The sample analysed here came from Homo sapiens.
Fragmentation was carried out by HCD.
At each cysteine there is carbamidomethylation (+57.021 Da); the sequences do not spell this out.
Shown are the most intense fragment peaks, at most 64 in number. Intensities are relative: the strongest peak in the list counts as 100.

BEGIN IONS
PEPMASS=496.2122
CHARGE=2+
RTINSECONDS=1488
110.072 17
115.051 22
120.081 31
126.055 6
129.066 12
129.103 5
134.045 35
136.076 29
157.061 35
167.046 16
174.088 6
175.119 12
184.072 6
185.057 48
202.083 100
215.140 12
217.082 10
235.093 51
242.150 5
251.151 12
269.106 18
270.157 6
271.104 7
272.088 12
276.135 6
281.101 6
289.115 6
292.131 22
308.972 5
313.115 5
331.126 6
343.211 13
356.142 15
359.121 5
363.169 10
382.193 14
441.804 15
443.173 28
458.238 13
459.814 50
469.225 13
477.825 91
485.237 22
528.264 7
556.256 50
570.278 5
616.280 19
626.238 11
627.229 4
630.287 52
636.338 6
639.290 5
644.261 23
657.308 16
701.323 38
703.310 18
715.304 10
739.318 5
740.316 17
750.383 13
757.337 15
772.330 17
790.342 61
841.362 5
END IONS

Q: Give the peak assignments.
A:
  134.045 y1
  235.093 y2
  485.237 y4
  616.280 y5
  703.310 y6
  790.342 y7
  202.083 b2
  289.115 b3
  757.337 b7
  217.082 y2-H2O
  772.330 y7-H2O
  184.072 b2-H2O
  185.057 b2-NH3
  271.104 b3-H2O
  272.088 b3-NH3
  359.121 b4-NH3
  626.238 b6-H2O
  739.318 b7-H2O
  841.362 b8-NH3
  174.088 a2
  356.142 internal-SMH
  382.193 internal-MHI
  443.173 internal-SSMH
  469.225 internal-SMHI
  110.072 imm(H)

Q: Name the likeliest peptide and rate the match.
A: SNSSMHITD
Confidence: 99%

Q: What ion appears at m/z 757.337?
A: What appears at m/z 757.337 is b7, namely the first 7 residues (SNSSMHI), charge 1+.

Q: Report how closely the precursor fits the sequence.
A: By calculation the m/z is 496.2111, which means an error of +2.2 ppm.

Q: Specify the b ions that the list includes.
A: b2, b3 and b7.

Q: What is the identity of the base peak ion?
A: At m/z 202.083 the ion is b2, which denotes the first 2 residues (SN), charge 1+.